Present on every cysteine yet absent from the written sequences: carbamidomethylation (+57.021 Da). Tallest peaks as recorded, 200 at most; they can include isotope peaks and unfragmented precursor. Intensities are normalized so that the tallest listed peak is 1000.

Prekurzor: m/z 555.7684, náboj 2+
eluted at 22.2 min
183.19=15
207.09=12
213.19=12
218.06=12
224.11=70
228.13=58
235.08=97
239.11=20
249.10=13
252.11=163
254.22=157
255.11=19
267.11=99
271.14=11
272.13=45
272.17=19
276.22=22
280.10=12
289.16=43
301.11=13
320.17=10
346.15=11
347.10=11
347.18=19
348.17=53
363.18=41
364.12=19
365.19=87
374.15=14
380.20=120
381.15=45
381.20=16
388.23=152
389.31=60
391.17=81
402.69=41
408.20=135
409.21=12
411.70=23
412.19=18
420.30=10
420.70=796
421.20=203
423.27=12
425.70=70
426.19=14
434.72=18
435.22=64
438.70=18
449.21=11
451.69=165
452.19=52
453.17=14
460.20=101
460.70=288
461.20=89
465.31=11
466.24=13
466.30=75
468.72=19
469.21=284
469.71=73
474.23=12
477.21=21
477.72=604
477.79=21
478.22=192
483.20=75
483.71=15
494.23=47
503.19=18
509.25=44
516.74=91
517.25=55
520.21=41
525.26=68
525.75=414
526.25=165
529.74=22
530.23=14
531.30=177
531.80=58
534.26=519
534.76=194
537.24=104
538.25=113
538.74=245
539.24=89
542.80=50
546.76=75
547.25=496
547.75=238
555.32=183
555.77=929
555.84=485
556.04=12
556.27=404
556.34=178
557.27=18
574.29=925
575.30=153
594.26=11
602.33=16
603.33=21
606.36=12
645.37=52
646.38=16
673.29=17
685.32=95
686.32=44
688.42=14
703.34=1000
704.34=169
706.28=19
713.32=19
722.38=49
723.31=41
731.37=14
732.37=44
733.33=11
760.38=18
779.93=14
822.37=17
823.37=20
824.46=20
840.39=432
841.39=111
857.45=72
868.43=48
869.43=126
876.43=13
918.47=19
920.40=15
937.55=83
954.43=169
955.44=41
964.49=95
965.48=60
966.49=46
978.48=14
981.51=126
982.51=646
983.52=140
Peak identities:
m/z 289.16: y_2
m/z 388.23: y_3
m/z 574.29: y_5
m/z 703.34: y_6
m/z 840.39: y_7
m/z 420.70: y_7++
m/z 954.43: y_8
m/z 477.72: y_8++
m/z 271.14: b_2
m/z 408.20: b_3
m/z 537.24: b_4
m/z 594.26: b_5
m/z 723.31: b_6
m/z 822.37: b_7
m/z 272.13: y_2-NH3
m/z 685.32: y_6-H2O
m/z 823.37: y_7-NH3
m/z 412.19: y_7-NH3++
m/z 469.21: y_8-NH3++
m/z 391.17: b_3-NH3
m/z 520.21: b_4-NH3
m/z 706.28: b_6-NH3
m/z 380.20: a_3
m/z 509.25: a_4
m/z 546.76: p-H2O++
m/z 547.25: p-NH3++
m/z 555.77: p++
m/z 224.11: int NH-CO
m/z 239.11: int HE-CO
m/z 249.10: int HE-H2O
m/z 252.11: int NH
m/z 267.11: int HE
m/z 381.15: int NHE
m/z 453.17: int HEGE
m/z 409.21: b_3 13C
m/z 421.20: y_7++ 13C
m/z 469.71: y_8-NH3++ 13C
m/z 478.22: y_8++ 13C
m/z 547.75: p-NH3++ 13C
m/z 556.27: p++ 13C
m/z 575.30: y_5 13C
m/z 686.32: y_6-H2O 13C
m/z 704.34: y_6 13C
m/z 841.39: y_7 13C
m/z 955.44: y_8 13C
Peptide call: [Carbamyl]-INHEGEVNR
ID confidence: very strong
Monoisotopic mass: 1109.5214 Da
Precursor error: +0.8 ppm
Cleavages seen: 7 of 8
Observed mass: 1109.522 Da
Stretches of unproven order: N8-R9

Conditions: This sample is of Homo sapiens origin. Experimental condition: strain: BT-474; material: cultured breast cancer cells; extract: full proteome, hydrophilic strong anion exchange fractionation; fraction: 9. Protease for the digest: trypsin. The fragments were produced by HCD.